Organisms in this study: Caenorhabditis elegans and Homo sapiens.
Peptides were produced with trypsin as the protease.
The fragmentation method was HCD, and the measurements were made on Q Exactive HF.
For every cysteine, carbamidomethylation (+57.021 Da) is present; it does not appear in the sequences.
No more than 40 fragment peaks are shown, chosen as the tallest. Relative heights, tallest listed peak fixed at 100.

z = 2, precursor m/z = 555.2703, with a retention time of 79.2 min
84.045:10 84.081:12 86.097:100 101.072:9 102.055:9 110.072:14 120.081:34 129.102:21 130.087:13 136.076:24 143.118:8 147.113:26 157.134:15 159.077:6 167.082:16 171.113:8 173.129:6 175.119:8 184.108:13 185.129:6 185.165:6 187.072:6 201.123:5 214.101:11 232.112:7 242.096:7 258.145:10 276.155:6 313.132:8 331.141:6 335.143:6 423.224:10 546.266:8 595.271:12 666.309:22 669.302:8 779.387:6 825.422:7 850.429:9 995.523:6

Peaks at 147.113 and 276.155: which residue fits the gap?
Subtraction gives 129.042, which matches the residue mass of glutamate (E) (129.043).

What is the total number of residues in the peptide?
It has 10 residues.

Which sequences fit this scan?
QMAIAGDFEK (0.99)

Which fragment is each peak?
84.045 is E-H2O immonium; 84.081 is K-NH3 immonium; 86.097 is L/I immonium; 101.072 is a1; 102.055 is E immonium; 120.081 is F immonium; 129.102 is y1-H2O; 130.087 is y1-NH3; 147.113 is y1; 157.134 is int AI-CO; 185.129 is int AI; 232.112 is a2; 242.096 is b2-H2O; 258.145 is y2-H2O; 276.155 is y2; 313.132 is b3-H2O; 331.141 is b3; 423.224 is y3; 546.266 is precursor-H2O 2+; 595.271 is y5; 666.309 is y6; 669.302 is b7-H2O; 779.387 is y7; 850.429 is y8

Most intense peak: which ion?
The peak at m/z 86.097 is L/I immonium: the immonium ion of leucine or isoleucine.

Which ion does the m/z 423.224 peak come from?
The ion observed at m/z 423.224 is y3. It represents the last 3 residues (FEK), charge 1+.